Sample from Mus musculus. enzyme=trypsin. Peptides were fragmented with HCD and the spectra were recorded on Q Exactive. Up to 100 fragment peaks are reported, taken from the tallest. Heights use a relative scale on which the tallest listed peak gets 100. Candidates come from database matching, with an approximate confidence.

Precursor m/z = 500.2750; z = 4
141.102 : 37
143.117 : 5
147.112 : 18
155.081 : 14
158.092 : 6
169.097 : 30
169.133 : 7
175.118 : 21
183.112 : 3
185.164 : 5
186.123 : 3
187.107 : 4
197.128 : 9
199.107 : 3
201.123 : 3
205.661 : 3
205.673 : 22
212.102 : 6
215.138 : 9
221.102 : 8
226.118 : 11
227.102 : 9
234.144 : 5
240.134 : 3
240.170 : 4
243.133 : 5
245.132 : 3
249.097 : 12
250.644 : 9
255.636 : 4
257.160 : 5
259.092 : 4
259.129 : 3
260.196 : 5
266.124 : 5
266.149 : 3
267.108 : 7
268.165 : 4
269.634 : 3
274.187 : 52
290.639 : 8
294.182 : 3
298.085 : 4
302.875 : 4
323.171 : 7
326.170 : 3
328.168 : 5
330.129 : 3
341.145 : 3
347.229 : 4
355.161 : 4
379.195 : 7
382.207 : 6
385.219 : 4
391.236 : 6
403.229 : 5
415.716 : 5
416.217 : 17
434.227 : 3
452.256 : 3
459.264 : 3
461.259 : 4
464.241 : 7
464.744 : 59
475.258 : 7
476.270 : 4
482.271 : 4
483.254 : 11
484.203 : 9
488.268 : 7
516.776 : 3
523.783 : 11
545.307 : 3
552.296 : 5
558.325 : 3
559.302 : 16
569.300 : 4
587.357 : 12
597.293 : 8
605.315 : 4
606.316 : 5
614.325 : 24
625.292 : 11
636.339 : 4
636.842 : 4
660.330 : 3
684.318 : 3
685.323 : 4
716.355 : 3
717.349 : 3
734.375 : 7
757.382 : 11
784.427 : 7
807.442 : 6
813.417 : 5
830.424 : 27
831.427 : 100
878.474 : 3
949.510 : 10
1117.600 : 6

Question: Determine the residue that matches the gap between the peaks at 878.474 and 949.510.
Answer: The interval measures 71.036 and matches alanine (A), residue mass 71.037.

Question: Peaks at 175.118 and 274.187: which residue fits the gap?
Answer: The residue matching the gap of 99.069 is valine (V), residue mass 99.068.

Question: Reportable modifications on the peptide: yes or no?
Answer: No, there is none to report.

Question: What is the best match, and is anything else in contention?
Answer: HQKIIEEAPAPGINPEVR (prob. 99%)

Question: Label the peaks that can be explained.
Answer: 274.187 is y2; 614.325 is y5; 175.118 is y1; 559.302 is b10++; 249.097 is b2-NH3; 226.118 is int. APG; 483.254 is y4-NH3; 523.783 is b9++; 949.510 is b8; 250.644 is y4++; 597.293 is y5-NH3; 475.258 is b8++; 323.171 is int. PAPG; 784.427 is y7; 382.207 is int. PGIN; 158.092 is y1-NH3; 1117.600 is b10; 266.124 is b2; 552.296 is y11-NH3++; 257.160 is y2-NH3; 403.229 is y3; 268.165 is int. PGI; 482.271 is y4-H2O; 636.842 is b12++ isotope; 636.339 is b12++; 385.219 is y3-H2O; 878.474 is b7; 240.134 is int. APA; 330.129 is int. EEA; 326.170 is int. PEV; 516.776 is y10-NH3++; 266.149 is int. PAP; 341.145 is int. NPE

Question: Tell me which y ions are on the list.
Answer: y1, y2, y3, y4, y5 and y7.

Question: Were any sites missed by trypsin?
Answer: Yes, 1; the enzyme did not cut after K3.

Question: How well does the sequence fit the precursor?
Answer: Calc. m/z 500.2746, error +0.7 ppm.